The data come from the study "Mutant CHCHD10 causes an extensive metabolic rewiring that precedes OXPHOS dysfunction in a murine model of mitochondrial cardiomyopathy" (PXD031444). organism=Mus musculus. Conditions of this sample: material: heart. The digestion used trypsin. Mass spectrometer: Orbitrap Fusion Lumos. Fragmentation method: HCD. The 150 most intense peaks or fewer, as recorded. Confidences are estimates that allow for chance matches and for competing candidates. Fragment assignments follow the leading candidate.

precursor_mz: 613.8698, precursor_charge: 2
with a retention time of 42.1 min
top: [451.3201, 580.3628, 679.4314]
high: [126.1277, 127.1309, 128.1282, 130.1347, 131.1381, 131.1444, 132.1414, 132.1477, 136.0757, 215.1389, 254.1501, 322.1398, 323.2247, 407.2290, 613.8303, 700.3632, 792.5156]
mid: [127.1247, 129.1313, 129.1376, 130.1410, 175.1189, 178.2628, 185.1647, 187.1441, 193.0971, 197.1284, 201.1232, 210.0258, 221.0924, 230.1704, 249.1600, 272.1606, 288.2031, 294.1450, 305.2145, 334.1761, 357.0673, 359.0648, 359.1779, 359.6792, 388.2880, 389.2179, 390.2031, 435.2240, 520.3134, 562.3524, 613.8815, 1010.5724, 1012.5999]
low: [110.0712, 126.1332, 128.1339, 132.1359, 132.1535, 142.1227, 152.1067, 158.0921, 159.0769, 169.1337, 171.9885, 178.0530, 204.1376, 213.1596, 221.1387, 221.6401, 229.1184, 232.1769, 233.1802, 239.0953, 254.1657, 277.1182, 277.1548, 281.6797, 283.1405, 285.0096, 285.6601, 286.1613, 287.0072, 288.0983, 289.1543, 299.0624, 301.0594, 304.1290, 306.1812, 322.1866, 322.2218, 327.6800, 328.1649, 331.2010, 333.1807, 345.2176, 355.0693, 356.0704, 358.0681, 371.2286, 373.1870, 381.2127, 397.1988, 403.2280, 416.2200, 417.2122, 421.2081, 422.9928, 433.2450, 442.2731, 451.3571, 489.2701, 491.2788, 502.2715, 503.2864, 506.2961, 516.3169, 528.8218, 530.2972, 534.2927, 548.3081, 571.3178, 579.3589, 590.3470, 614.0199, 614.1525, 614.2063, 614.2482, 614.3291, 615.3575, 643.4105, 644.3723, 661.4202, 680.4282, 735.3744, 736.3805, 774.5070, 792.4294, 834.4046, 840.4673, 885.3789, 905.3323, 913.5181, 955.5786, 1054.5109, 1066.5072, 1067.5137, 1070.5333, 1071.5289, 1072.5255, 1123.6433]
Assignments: y1 +K[TMTpro] = 451.3201; y2 +E = 580.3628; y3 +V = 679.4314; y4 +I = 792.5156; y5 +Y = 955.5786; y6 +G = 1012.5999; b2 +LT = 215.1389; b3 +G = 272.1606; b4 +Y = 435.2240; b5 +I = 548.3081; y2-18 = 562.3524; y3-18 = 661.4202; y4-18 = 774.5070; b2-18 = 197.1284; b3-18 = 254.1501; b4-18 = 417.2122; b5-18 = 530.2972; a2 = 187.1441; a4 = 407.2290; a5 = 520.3134; internal-TG = 159.0769; internal-IV-28 = 185.1647; internal-GY-28 = 193.0971; internal-VE-28 = 201.1232; internal-IV = 213.1596; internal-GY = 221.0924; internal-VE = 229.1184; internal-YI-28 = 249.1600; internal-YI = 277.1548; internal-TGY-18 = 304.1290; internal-TGY = 322.1398; internal-GYI = 334.1761; internal-GYIV = 433.2450; imm. Y = 136.0757; whole tag = 305.2145; reporter = 126.1277; reporter = 126.1332; reporter = 127.1247; reporter = 127.1309; reporter = 128.1282; reporter = 128.1339; reporter = 129.1313; reporter = 129.1376; reporter = 130.1347; reporter = 130.1410; reporter = 131.1381; reporter = 131.1444; reporter = 132.1359; reporter = 132.1414; reporter = 132.1477; reporter = 132.1535
ID: LTGYIVEK[TMTpro], outside chance; alternatively ITGYLVEK[TMTpro], outside chance; alternatively ITGYIVEK[TMTpro], outside chance